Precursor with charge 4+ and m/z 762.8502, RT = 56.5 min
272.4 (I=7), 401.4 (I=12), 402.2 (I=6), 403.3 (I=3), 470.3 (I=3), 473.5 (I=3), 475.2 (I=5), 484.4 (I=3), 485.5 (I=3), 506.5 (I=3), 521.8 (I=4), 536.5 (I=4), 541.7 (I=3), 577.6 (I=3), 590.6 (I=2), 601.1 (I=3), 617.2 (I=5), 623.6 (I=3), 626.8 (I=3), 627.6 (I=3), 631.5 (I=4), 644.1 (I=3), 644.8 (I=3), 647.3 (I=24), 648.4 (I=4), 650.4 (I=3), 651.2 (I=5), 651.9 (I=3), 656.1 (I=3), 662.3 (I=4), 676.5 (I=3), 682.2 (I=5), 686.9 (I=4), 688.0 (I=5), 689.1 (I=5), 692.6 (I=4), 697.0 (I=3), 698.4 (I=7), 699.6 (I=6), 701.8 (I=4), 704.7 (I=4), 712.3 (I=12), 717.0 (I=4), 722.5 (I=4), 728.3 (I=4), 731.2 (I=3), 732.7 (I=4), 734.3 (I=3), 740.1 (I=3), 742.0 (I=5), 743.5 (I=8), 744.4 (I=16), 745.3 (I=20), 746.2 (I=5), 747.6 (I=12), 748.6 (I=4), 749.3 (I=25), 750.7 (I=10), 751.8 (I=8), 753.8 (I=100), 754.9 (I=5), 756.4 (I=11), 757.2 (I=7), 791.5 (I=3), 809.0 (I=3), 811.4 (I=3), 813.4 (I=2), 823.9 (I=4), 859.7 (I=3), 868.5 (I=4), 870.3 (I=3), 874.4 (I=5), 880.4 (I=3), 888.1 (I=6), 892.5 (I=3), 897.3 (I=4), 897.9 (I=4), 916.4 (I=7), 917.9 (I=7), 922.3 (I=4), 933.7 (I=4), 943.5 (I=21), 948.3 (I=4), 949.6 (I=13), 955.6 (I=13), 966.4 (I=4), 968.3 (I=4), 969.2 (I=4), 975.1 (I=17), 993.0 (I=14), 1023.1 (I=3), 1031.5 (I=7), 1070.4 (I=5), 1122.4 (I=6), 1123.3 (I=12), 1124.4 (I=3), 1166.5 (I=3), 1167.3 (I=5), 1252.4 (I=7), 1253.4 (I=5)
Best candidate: ALVDAM(ox)EGPSINSTITMDDGGATDHVAESK
Assignment confidence: 99%
Modified residues: oxidation on M6 | Precursor mass error: +0.6 ppm | Intensity explained: 14% | Bonds covered: 4 of 29 | Source protein: DUF3160 domain-containing protein (SAMN02745229_03167, A0A1M6BJ46) | Position in protein: 374-403 | Neutral mass: 3047.372 Da | Stretches of unproven order: A1-L2, V3-A5, E7-I11, N12-K30
Peak labels: 975.1 = y19(2+) | 955.6 = y28(3+) | 470.3 = b5 | 617.2 = b6 | 743.5 = y22-H2O(3+) | 949.6 = y28-H2O(3+) | 749.3 = b15-H2O(2+) or y22(3+) | 1123.3 = y22(2+) or b23-H2O(2+)

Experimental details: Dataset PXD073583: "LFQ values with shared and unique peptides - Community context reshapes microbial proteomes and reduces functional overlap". Peptides were generated by digestion with trypsin. The method of fragmentation was CID. The fragment scans are low resolution (about ±0.5 m/z).